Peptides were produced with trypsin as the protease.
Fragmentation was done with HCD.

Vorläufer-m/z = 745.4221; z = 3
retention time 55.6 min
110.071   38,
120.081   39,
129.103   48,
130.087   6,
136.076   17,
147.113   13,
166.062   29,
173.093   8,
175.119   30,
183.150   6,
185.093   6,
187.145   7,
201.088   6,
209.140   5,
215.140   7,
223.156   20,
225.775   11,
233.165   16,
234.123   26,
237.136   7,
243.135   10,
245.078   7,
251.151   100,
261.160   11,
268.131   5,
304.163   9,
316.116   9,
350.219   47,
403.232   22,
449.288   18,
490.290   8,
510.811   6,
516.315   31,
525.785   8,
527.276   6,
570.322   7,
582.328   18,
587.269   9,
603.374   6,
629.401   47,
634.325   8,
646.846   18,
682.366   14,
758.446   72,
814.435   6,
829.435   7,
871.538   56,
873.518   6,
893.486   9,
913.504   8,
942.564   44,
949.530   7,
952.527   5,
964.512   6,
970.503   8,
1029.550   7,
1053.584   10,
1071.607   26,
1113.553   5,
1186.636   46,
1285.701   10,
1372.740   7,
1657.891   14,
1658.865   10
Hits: {"LHVVKPSTSVDEALELLVER": 0.45, "LHVVKPSTSVDEALEILVER": 0.45}
These differ only by I and L, which have the same mass.
Fragment assignments under the best match: 110.071 is Imm-H | 173.093 is int. EA-CO | 175.119 is y1 | 185.093 is int. PS | 201.088 is int. EA | 209.140 is int. HV-CO | 215.140 is int. LE-CO | 223.156 is a2 | 237.136 is int. HV | 243.135 is int. LE | 245.078 is int. DE | 251.151 is b2 | 304.163 is y2 | 316.116 is int. DEA | 350.219 is b3 | 403.232 is y3 | 449.288 is b4 | 516.315 is y4 | 582.328 is b11^2+ | 587.269 is int. PSTSVD | 629.401 is y5 | 646.846 is b12^2+ | 682.366 is b13^2+ | 758.446 is y6 | 829.435 is y15^2+ | 893.486 is y16^2+ | 942.564 is y8 | 1071.607 is y9 | 1186.636 is y10 | 1285.701 is y11 | 1372.740 is y12